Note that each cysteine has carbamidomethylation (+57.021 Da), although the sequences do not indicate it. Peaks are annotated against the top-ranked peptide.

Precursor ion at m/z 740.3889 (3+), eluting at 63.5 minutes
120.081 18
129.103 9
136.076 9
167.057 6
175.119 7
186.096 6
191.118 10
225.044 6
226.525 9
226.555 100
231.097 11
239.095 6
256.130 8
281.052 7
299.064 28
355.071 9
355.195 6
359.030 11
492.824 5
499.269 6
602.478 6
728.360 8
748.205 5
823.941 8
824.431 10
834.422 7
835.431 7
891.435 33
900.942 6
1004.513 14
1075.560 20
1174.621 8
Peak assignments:
175.119  y1 +R
834.422  y7
891.435  y8 +G
1004.513  y9 +I
1075.560  y10 +A
1174.621  y11 +V
823.941  y17++
191.118  a2
256.130  int APS
120.081  F immonium
835.431  y7 isotope
Potential peptides:
- FAPSAVAASGSVVAIGGEDMKVR | probable
Modified residues: none
Mass error: +1.5 ppm
Protein: Anaphase-promoting complex subunit 4-like WD40 domain-containing protein (FOMPIDRAFT_1023695, S8FGL1)
Residues: 438-460
Neutral mass: 2218.145 Da
Order not fixed by the main ion series: F1-V6, A7-V12, G17-V22

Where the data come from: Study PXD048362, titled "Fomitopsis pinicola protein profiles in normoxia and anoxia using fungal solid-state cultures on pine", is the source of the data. Organism of origin: Fomitopsis pinicola. Proteins were cut into peptides with trypsin. The instrument used was Orbitrap Exploris 480.